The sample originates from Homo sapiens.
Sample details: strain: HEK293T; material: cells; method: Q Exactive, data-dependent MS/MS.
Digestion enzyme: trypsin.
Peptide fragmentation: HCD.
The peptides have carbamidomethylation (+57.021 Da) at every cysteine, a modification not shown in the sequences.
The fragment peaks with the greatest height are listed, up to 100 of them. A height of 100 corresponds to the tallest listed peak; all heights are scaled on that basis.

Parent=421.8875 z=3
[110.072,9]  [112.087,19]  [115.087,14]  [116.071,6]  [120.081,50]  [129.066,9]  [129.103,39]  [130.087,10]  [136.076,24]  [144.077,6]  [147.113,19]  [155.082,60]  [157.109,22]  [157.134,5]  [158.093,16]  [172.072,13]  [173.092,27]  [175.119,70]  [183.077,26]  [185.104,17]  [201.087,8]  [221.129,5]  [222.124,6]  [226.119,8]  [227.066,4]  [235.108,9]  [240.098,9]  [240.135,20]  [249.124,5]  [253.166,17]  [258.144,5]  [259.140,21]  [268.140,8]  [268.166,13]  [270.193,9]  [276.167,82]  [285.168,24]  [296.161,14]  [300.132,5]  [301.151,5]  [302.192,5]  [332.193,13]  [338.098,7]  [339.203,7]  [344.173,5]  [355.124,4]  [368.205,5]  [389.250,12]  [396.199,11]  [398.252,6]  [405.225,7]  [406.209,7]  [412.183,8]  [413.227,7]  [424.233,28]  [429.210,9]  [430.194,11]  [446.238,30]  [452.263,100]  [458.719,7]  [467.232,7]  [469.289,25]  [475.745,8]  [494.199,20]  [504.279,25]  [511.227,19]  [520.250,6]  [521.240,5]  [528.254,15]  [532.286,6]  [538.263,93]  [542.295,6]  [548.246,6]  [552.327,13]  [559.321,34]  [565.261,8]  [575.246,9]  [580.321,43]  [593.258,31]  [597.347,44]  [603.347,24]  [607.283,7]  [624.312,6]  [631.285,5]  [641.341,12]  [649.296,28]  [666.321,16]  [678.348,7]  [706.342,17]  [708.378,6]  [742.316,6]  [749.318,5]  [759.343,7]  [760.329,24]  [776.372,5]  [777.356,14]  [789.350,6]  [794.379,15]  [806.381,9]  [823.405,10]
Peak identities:
ion	m/z
y1	175.119
y2	276.167
y4	538.263
y5	666.321
y6	794.379
y7++	475.745
y8++	532.286
b2	201.087
y1-H2O	157.109
y1-NH3	158.093
y2-NH3	259.140
y3-H2O	405.225
y3-NH3	406.209
y4-H2O	520.250
y4-NH3	521.240
y5-NH3	649.296
y6-H2O	776.372
y6-NH3	777.356
y7-NH3++	467.232
b2-H2O	183.077
b3-H2O	296.161
b4-H2O	452.263
b5-H2O	580.321
b6-H2O	708.378
b7-H2O	823.405
a2	173.092
internal FT-CO	221.129
internal FT	249.124
internal LR	270.193
internal RQ	285.168
internal LRQ	398.252
internal RQQ	413.227
internal ALRQ	469.289
internal RQQD	528.254
imm(R-NH3)	112.087
imm(F)	120.081
Best hit: EALRQQDFTR [0.99]
Calculated monoisotopic mass: 1262.6367 Da; Error: +3.1 ppm; Explained intensity: 49%; Cleavages seen: 7 of 9; Protein: Periodic tryptophan protein 2 homolog (PWP2, Q15269); Residues: 752-761; Organism: Homo sapiens; Neutral mass: 1262.641 Da